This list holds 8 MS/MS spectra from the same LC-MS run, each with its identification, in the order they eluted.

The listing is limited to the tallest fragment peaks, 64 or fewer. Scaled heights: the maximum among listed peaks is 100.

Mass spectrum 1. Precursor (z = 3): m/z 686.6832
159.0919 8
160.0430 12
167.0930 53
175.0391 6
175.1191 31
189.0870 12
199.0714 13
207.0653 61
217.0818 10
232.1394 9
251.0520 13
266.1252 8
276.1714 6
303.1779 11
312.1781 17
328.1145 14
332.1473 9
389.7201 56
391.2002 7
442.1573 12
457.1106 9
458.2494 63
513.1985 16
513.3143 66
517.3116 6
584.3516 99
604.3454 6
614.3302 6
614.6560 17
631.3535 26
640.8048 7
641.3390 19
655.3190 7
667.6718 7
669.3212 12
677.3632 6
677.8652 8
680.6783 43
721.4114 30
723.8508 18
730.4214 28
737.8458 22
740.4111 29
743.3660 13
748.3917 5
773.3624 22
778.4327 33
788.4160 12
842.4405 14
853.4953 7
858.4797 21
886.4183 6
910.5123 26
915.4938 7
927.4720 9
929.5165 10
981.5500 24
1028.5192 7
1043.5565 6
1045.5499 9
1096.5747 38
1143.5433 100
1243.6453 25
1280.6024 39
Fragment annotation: 175.1191 y1 +R, 513.3143 y4 +PQL, 584.3516 y5 +A, 778.4327 y6 +H(cam), 389.7201 y6 2+, 915.4938 y7 +H, 458.2494 y7 2+, 614.6560 y15 3+, 217.0818 b2 +SE, 614.3302 b6, 743.3660 b7 +E, 842.4405 b8 +V, 1028.5192 b9 +W, 1143.5433 b10 +D, 1280.6024 b11 +H, 640.8048 b11 2+, 737.8458 b12 2+ +H(cam), 773.3624 b13 2+ +A, 199.0714 b2-H2O, 189.0870 a2, 680.6783 parent-H2O 3+, 266.1252 internal H(cam)A, 332.1473 internal HH(cam), 159.0919 imm(W)
Peptide: SEAGRIEVWDHH(cam)APQLR
Match confidence: 90%
Monoisotopic mass: 2057.0191 Da | Cleavages seen: 10 of 16

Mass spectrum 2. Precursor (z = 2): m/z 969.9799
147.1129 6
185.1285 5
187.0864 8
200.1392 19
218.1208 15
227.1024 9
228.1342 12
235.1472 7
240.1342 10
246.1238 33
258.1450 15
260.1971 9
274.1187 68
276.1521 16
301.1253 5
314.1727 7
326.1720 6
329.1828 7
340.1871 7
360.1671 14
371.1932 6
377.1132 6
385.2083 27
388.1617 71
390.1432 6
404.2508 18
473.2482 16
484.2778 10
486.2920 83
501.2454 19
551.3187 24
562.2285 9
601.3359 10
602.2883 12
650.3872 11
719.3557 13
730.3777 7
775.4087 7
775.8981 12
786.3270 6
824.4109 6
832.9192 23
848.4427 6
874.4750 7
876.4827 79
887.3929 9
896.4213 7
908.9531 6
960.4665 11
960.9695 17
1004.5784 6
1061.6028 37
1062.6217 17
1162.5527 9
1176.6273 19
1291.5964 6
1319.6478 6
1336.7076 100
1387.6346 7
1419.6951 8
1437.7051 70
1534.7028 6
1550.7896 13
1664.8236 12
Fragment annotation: 147.1129 y1 +K, 276.1521 y2 +E, 404.2508 y3 +K, 551.3187 y4 +F, 650.3872 y5 +V, 876.4827 y7 +PE, 1004.5784 y8 +K, 1061.6028 y9 +G, 1176.6273 y10 +D, 1437.7051 y12 +TC(cam), 719.3557 y12 2+, 1550.7896 y13 +I, 775.8981 y13 2+, 1664.8236 y14 +N, 832.9192 y14 2+, 274.1187 b2 +SW, 388.1617 b3 +N, 501.2454 b4 +I, 602.2883 b5 +T, 1387.6346 b12, 1534.7028 b13 +F, 896.4213 b15 2+ +KE, 258.1450 y2-H2O, 1419.6951 y12-H2O, 824.4109 y14-NH3 2+, 246.1238 a2, 360.1671 a3, 473.2482 a4, 960.4665 parent-H2O 2+, 960.9695 parent-NH3 2+, 200.1392 internal NI-CO, 227.1024 internal PE, 228.1342 internal NI, 326.1720 internal PEV, 329.1828 internal NIT, 377.1132 internal TC(cam)D, 601.3359 internal PEVFK, 730.3777 internal PEVFKE
Peptide: SWNITC(cam)DGKPEVFKEK via the M+1 peak
Match confidence: 99%
Monoisotopic mass: 1936.9353 Da | Cleavages seen: 13 of 15

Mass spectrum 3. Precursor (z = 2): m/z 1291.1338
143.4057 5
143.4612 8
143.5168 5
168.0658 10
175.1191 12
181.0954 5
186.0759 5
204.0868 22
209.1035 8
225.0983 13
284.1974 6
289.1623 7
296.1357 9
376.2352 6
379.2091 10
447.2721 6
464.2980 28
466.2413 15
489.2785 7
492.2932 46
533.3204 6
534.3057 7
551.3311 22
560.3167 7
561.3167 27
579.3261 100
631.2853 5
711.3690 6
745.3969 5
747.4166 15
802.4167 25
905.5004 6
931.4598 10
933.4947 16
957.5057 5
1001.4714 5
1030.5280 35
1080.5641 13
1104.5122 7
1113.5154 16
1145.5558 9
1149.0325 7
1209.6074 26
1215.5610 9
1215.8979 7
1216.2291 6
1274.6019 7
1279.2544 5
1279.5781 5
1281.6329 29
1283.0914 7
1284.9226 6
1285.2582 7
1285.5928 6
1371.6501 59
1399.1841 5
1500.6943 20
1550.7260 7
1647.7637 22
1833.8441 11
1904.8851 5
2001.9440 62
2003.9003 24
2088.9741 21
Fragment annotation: 175.1191 y1 +R, 289.1623 y2 +N, 489.2785 y4 +TV, 560.3167 y5 +A, 745.3969 y7 +GQ, 802.4167 y8 +G, 931.4598 y9 +E, 1030.5280 y10 +V, 1145.5558 y11 +D, 1274.6019 y12 +E, 1371.6501 y13 +P, 1500.6943 y14 +E, 1647.7637 y15 +F, 1833.8441 y16 +W, 1904.8851 y17 +A, 2001.9440 y18 +P, 1001.4714 y18 2+, 2088.9741 y19 +S, 1113.5154 y20 2+ +H, 1149.0325 y21 2+ +A, 284.1974 b3 +IGI, 492.2932 b5 +AH, 579.3261 b6 +S, 747.4166 b8 +PA, 933.4947 b9 +W, 1080.5641 b10 +F, 1209.6074 b11 +E, 1550.7260 b14 +PED, 1104.5122 y20-H2O 2+, 561.3167 b6-H2O, 2003.9003 b19-NH3, 464.2980 a5, 551.3311 a6, 905.5004 a9, 1281.6329 parent-H2O 2+, 209.1035 internal AH, 225.0983 internal HS, 296.1357 internal AHS, 379.2091 internal GIAH, 631.2853 internal PAWFE
Peptide: IGIAHSPAWFEPEDVEGGQATVNR via the M+1 peak
Match confidence: 99%
Monoisotopic mass: 2579.2405 Da | Cleavages seen: 19 of 23

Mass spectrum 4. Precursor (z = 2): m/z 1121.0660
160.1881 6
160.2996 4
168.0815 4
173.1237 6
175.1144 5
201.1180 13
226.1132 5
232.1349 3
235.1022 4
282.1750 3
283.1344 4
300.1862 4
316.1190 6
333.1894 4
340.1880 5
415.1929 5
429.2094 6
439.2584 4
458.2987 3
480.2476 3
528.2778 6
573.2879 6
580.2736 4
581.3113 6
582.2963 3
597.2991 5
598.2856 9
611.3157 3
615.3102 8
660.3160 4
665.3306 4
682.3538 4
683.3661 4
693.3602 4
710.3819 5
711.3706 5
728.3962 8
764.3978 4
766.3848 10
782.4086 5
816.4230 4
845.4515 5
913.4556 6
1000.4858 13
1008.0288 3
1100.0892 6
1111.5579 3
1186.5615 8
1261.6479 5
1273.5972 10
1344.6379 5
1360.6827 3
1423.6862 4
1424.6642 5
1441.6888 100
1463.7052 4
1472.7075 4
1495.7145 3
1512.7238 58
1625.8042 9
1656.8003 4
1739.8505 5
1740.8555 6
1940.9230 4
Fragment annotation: 333.1894 y3 +TGR, 581.3113 y5 +TF, 766.3848 y7 +GQ, 913.4556 y8 +F, 1000.4858 y9 +S, 1186.5615 y10 +W, 1273.5972 y11 +S, 1344.6379 y12 +A, 1441.6888 y13 +P, 1512.7238 y14 +A, 1625.8042 y15 +I, 1739.8505 y16 +N, 1940.9230 y18 +SN, 615.3102 b6, 728.3962 b7 +I, 1423.6862 y13-H2O, 1424.6642 y13-NH3, 1495.7145 y14-NH3, 597.2991 b6-H2O, 598.2856 b6-NH3, 710.3819 b7-H2O, 711.3706 b7-NH3, 782.4086 b8-NH3, 1111.5579 parent-H2O 2+, 415.1929 internal VSNN, 429.2094 internal SNNI, 1740.8555 y16 isotope
Peptide: TVVSNNIAPASWSFGQTFTGR via the M+1 peak
Match confidence: 99%
Monoisotopic mass: 2239.1022 Da | Cleavages seen: 13 of 20

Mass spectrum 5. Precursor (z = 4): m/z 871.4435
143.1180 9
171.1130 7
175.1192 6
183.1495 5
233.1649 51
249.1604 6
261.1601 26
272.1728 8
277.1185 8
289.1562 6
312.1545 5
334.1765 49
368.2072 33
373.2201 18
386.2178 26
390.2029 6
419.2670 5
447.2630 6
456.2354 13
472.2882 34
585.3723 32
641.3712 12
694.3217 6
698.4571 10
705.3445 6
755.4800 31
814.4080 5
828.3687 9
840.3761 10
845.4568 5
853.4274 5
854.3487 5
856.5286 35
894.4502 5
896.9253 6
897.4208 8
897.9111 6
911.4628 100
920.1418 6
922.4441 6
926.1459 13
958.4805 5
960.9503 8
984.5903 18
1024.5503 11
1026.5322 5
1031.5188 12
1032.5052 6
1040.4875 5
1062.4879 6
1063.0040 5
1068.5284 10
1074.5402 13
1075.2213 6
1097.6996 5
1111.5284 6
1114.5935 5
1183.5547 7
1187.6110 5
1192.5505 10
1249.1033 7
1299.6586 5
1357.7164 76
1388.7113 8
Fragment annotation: 175.1192 y1 +R, 272.1728 y2 +P, 373.2201 y3 +T, 472.2882 y4 +V, 585.3723 y5 +L, 698.4571 y6 +L, 755.4800 y7 +G, 856.5286 y8 +T, 984.5903 y9 +Q, 1026.5322 y17 2+, 1388.7113 y23 2+, 926.1459 y23 3+, 261.1601 b2 +LF, 390.2029 b3 +E, 705.3445 b6 +SLD, 1192.5505 b19 2+, 1249.1033 b20 2+ +I, 1074.5402 y18-NH3 2+, 1183.5547 b19-H2O 2+, 233.1649 a2
Peptide: LFESLDPEEQKLWHSHDYEIQTGLLVTPR via the M+2 peak
Match confidence: 99%
Monoisotopic mass: 3479.7361 Da | Cleavages seen: 14 of 28

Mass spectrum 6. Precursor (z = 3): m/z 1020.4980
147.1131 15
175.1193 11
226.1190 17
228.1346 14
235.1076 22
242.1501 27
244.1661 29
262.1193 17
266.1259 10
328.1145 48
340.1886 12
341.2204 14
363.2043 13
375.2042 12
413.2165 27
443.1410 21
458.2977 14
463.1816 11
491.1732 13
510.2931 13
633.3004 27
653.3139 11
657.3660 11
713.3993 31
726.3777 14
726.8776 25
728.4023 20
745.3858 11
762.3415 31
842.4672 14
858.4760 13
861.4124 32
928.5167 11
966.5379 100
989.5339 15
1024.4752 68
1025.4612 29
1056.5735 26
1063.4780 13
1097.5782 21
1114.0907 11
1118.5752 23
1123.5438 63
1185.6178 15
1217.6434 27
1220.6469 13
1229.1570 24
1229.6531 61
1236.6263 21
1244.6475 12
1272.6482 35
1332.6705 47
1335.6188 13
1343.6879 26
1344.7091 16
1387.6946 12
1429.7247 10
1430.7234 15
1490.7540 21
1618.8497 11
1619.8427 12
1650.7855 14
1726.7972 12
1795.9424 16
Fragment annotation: 147.1131 y1 +K, 413.2165 y3 +HE, 633.3004 y5 +GY, 762.3415 y6 +E, 861.4124 y7 +V, 1024.4752 y8 +Y, 1123.5438 y9 +V, 1236.6263 y10 +I, 1726.7972 y14, 842.4672 b8, 989.5339 b9 +F, 1118.5752 b10 +E, 1217.6434 b11 +V, 1332.6705 b12 +D, 1429.7247 b13 +P, 242.1501 internal LGA, 328.1145 internal DPD, 443.1410 internal DPDD, 1430.7234 b13 isotope
Peptide: KTLLGAEEFEVDPDDYIVYVEGYHEK via the M+1 peak
Match confidence: 99%
Monoisotopic mass: 3057.4495 Da | Cleavages seen: 14 of 25

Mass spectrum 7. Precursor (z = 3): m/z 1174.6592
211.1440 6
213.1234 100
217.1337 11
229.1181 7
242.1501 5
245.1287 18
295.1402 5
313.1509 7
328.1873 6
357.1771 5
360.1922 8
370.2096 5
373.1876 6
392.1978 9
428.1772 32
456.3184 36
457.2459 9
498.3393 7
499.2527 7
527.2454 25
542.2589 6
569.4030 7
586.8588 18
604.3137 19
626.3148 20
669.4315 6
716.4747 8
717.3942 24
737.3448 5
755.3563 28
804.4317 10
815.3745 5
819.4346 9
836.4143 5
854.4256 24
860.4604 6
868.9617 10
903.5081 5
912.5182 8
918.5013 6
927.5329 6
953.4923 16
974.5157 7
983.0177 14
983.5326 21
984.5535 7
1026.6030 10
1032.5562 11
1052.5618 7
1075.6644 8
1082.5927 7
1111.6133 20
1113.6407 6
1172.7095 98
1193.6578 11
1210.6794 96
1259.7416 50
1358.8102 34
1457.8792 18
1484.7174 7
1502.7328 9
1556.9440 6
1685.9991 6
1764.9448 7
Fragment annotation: 456.3184 y4, 569.4030 y5 +L, 716.4747 y6 +F, 1075.6644 y9 +PYV, 1172.7095 y10 +P, 586.8588 y10 2+, 1259.7416 y11 +S, 1358.8102 y12 +V, 1457.8792 y13 +V, 1556.9440 y14 +V, 1685.9991 y15 +E, 669.4315 b6, 912.5182 b8 +NE, 1111.6133 b10 +AQ, 1210.6794 b11 +V, 819.4346 b15 2+, 868.9617 b16 2+ +V, 918.5013 b17 2+ +V, 983.0177 b18 2+ +E, 1032.5562 b19 2+ +V, 1193.6578 b11-NH3, 860.4604 b16-NH3 2+, 974.5157 b18-NH3 2+, 211.1440 internal LP, 229.1181 internal VE, 295.1402 internal PSQ-H2O, 313.1509 internal PSQ, 328.1873 internal VVE, 357.1771 internal LNE, 360.1922 internal PYV, 428.1772 internal PSQD, 457.2459 internal PPYV, 527.2454 internal PSQDV, 604.3137 internal PPYVF, 626.3148 internal PSQDVV, 717.3942 internal PPYVFL
Peptide: KIVNTLNEAQVPSQDVVEVVVSPPYVFLPLVK via the M+1 peak
Match confidence: 99%
Monoisotopic mass: 3519.9593 Da | Cleavages seen: 16 of 31

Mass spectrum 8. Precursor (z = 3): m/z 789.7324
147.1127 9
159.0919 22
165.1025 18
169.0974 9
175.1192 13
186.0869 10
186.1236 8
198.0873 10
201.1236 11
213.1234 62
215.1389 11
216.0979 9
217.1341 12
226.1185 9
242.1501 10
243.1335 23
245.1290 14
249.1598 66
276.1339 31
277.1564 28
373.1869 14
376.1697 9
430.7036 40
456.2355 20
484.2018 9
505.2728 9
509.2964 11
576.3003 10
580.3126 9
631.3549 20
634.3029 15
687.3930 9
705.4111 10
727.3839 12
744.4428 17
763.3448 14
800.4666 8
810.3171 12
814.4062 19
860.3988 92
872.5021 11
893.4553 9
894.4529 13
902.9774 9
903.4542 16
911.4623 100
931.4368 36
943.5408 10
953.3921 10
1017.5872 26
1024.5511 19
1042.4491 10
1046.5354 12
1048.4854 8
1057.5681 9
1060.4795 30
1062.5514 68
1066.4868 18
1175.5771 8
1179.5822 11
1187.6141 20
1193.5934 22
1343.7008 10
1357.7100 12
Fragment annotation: 147.1127 y1 +K, 634.3029 y5, 763.3448 y6 +E, 860.3988 y7 +P, 430.7036 y7 2+, 931.4368 y8 +A, 1060.4795 y9 +E, 245.1290 b2 +FP, 1062.5514 b9, 1193.5934 b10 +M, 687.3930 b6-H2O, 800.4666 b7-H2O, 1175.5771 b10-H2O, 217.1341 a2, 484.2018 internal PEEQ
Peptide: FPIFSILEDMLEAPEEQTEK via the M+1 peak
Match confidence: 90%
Monoisotopic mass: 2365.1399 Da | Cleavages seen: 9 of 19

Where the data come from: In terms of species, the sample is from Arabidopsis thaliana. Freeze-dried seeds extracted in Tris/sucrose/KCl/MgCl2 buffer with cycloheximide and chloramphenicol; chloroform/methanol precipitation; tryptic digest; Oasis HLB SPE cleanup; nanoAcquity 2-D UPLC coupled to Q Exactive HF. Sample details: strain: Columbia-0; material: germinating seeds; genotype: wild type; extract: total protein, chloroform/methanol precipitation, tryptic digest. The digest was prepared with trypsin. Fragmentation by HCD; spectra measured on Q Exactive HF.